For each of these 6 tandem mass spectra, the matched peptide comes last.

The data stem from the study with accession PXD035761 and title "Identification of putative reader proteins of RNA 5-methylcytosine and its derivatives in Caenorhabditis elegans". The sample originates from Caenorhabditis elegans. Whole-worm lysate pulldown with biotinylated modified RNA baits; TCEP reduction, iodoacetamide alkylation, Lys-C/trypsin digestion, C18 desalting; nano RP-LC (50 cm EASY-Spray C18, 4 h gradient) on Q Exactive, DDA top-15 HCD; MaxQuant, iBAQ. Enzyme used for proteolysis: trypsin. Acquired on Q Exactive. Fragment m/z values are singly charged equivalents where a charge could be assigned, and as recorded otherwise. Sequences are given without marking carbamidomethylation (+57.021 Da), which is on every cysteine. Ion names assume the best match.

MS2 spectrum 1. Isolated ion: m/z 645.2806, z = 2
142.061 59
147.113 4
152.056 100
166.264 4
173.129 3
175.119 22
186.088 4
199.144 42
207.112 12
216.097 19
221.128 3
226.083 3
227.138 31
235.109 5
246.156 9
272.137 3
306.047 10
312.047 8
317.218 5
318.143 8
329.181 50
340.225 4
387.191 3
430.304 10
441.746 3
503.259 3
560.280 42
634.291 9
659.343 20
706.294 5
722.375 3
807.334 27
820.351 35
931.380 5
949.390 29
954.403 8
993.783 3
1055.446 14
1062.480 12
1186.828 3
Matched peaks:
- y7, 807.334
- y9, 1055.446
- a2, 207.112
- b3-H2O, 318.143
- y8, 954.403
- y6, 706.294
- b2, 235.109
- y1, 147.113
- y3-H2O, 387.191
Putative IDs:
#1 FSTFTADDEEK, probability 90%
Bond coverage: 5 of 10
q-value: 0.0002

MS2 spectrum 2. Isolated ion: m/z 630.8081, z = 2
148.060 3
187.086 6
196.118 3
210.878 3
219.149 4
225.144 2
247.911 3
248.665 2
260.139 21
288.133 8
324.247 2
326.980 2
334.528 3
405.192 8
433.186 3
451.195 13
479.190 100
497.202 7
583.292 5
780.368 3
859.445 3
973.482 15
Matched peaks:
- a2, 260.139
- y8, 973.482
- b2, 288.133
- y5, 583.292
- y7, 859.445
Putative IDs:
#1 TWNYLTGFMK, probability 90%
Bond coverage: 3 of 9
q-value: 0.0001

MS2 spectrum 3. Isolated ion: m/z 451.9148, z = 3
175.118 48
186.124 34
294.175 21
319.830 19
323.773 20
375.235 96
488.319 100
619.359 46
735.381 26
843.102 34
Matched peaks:
- y4, 488.319
- y3, 375.235
- y1, 175.118
- y5, 619.359
- b8, 735.381
Putative IDs:
#1 GGHVAIAEMLLSR, probability 90%
Bond coverage: 4 of 12
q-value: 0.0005

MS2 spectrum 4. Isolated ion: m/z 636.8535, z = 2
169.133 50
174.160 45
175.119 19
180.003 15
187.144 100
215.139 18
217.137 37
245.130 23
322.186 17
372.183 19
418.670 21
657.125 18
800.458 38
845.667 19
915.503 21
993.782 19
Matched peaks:
- y7, 800.458
- a2, 217.137
- b2, 245.130
- y8, 915.503
- y1, 175.119
Putative IDs:
#1 LMIDGILVNER, probability 90%
Bond coverage: 4 of 10
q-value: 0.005

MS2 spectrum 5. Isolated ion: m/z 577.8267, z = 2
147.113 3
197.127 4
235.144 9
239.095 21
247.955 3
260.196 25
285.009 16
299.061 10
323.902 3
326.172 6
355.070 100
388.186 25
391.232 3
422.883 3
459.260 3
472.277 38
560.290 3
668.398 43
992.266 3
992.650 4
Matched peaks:
- y6, 668.398
- y4, 472.277
- b3, 388.186
- y2, 260.196
- int(PDI), 326.172
- a2, 197.127
- int(YVPV), 459.260
- y1, 147.113
Putative IDs:
#1 (-17.03)-QIYVPVPDIK, probability 99%
Bond coverage: 5 of 9
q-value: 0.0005

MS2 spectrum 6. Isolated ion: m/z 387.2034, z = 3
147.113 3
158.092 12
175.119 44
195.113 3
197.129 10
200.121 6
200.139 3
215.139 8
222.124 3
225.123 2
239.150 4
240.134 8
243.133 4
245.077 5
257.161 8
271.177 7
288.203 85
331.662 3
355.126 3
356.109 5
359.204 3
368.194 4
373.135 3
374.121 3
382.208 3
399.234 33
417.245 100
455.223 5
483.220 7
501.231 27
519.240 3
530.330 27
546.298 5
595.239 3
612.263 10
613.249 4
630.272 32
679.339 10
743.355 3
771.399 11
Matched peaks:
- y3, 417.245
- y2, 288.203
- y1, 175.119
- y3-H2O, 399.234
- b5, 630.272
- b4, 501.231
- y4, 530.330
- y1-NH3, 158.092
- b5-H2O, 612.263
- b2, 257.161
- b2-NH3, 240.134
- int(EL-CO), 215.139
- y2-NH3, 271.177
- b4-H2O, 483.220
- y3-H2O++, 200.121
- int(ED), 245.077
- int(EDE-H2O), 356.109
- b2-H2O, 239.150
- b3-H2O, 368.194
- b5-NH3, 613.249
- int(EL), 243.133
- int(QED), 373.135
- int(EDE), 374.121
- b6, 743.355
- int(QED-H2O), 355.126
- int(EL-H2O), 225.123
Putative IDs:
#1 KQEDELEIR, probability 99%
Bond coverage: 6 of 8
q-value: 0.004